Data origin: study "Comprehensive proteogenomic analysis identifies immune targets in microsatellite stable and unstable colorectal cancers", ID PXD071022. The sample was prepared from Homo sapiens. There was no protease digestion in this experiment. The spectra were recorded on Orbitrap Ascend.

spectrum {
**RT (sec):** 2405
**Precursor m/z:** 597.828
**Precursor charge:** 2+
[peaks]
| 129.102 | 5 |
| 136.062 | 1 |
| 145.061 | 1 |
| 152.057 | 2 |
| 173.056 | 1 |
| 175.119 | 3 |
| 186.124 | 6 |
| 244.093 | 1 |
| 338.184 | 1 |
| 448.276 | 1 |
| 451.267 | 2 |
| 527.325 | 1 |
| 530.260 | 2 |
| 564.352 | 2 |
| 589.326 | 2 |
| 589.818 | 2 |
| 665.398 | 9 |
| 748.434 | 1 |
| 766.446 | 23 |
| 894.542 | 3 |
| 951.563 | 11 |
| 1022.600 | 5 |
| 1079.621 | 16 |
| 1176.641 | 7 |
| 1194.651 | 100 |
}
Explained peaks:
  175.12 y1
  338.18 y2
  451.27 y3
  564.35 y4
  665.40 y5
  766.45 y6
  894.54 y7
  951.56 y8
  1022.60 y9
  1079.62 y10
  173.06 b2
  244.09 b3
  530.26 b6
  748.43 y6-H2O
  145.06 a2
  1194.65 precursor
Assignment: DGAGKTTILYR
Conf.: very high, 99%
Could also be: none
PTMs: none | Chemical formula: C52H87N15O17 | Theoretical neutral mass: 1193.6404 Da | Intensity explained: 87% | Bonds covered: 10 of 10 | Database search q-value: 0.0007 | Protein: ADP-ribosylation factor-like protein 1 (ARL1, P40616) | Location: 26-36 | Neutral mass: 1193.641 Da